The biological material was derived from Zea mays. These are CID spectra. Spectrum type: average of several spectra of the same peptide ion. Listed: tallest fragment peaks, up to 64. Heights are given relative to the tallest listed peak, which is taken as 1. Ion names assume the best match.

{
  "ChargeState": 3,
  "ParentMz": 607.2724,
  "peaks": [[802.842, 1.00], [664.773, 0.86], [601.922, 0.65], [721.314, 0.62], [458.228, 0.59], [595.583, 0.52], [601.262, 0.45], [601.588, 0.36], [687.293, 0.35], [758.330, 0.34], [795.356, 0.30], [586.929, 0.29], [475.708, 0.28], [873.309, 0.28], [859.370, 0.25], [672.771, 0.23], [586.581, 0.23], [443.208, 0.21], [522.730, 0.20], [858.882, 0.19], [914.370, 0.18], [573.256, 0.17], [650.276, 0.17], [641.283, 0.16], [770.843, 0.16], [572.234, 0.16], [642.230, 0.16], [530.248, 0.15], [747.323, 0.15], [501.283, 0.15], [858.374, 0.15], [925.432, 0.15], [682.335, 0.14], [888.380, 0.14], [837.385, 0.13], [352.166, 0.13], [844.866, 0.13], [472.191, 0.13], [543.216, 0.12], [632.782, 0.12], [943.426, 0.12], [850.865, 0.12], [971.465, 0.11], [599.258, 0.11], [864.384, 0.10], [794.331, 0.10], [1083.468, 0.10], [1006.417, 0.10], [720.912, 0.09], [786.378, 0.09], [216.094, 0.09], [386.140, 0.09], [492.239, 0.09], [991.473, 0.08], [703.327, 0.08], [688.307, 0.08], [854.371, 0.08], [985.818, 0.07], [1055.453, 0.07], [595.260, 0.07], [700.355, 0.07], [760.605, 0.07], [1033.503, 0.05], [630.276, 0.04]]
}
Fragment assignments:
y4 458.228
y5 +D 573.256
y6 +G 630.276
y7 +G 687.293
y8 +A 758.330
y9 +T 859.370
y10 +M[Oxidation] 1006.417
y11^2+ +H 572.234
y13^2+ +GQ 664.773
y14^2+ +L 721.314
y15^2+ +Y 802.842
b2 +NT 216.094
b4 +YL 492.239
y13-CH4SO^2+ 632.782
y15-CH4SO^2+ 770.843
y15-NH3^2+ 794.331
y16-NH3^2+ 844.866
b9-H2O^2+ 522.730
b13-H2O^2+ 672.771
parent-H2O^3+ 601.262
parent-NH3^3+ 601.588
int. HM[Oxidation]T 386.140
parent-NH3^3+ isotope 601.922
y7 isotope 688.307
Peptide matches:
1. NTYLGQHM[Oxidation]TAGGDPGER | confident
Mods: oxidation on M8
Calculated mass: 1818.7955 Da